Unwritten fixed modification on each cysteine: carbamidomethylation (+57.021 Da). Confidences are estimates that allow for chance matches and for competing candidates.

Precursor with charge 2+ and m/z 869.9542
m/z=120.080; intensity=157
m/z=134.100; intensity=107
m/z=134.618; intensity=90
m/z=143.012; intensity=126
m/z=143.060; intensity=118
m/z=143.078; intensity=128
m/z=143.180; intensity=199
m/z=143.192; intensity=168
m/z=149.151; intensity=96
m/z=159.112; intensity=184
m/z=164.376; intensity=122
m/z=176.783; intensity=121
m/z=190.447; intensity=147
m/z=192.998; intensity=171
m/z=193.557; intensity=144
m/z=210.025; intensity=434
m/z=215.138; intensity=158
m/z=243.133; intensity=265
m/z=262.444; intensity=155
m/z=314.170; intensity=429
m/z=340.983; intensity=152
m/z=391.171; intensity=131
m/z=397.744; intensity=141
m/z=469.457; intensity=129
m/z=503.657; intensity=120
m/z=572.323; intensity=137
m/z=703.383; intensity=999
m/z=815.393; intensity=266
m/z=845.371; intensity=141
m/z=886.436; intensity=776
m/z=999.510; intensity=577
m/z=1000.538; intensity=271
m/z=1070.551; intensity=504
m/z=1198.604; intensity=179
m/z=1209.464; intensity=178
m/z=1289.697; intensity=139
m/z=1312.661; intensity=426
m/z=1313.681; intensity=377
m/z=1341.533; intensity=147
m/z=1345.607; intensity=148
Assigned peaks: y4 at 572.323, y6 at 815.393, y7 at 886.436, y8 at 999.510, y9 at 1070.551, y10 at 1198.604, y11 at 1312.661, b2 at 243.133, b3 at 314.170, a2 at 215.138
Top hit: IEAINQAIANEYEVR(+6.02) - 99%
Modifications: a heavy SILAC label on R15
Calculated monoisotopic mass: 1737.8993 Da
Bonds covered: 9 of 14
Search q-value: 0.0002
Species: Homo sapiens
Measured neutral mass: 1737.894 Da
Residues the ladder does not order: I1-E2, N10-E11, Y12-R15

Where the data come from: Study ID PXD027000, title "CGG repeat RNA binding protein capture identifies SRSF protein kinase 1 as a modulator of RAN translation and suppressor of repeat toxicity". Species sampled: Homo sapiens. Experimental condition: strain: HEK293T; material: cells; extract: FLAG pull-down of PP7-tagged RNA. Proteins were digested with trypsin. Which instrument and fragmentation? Orbitrap Fusion and HCD.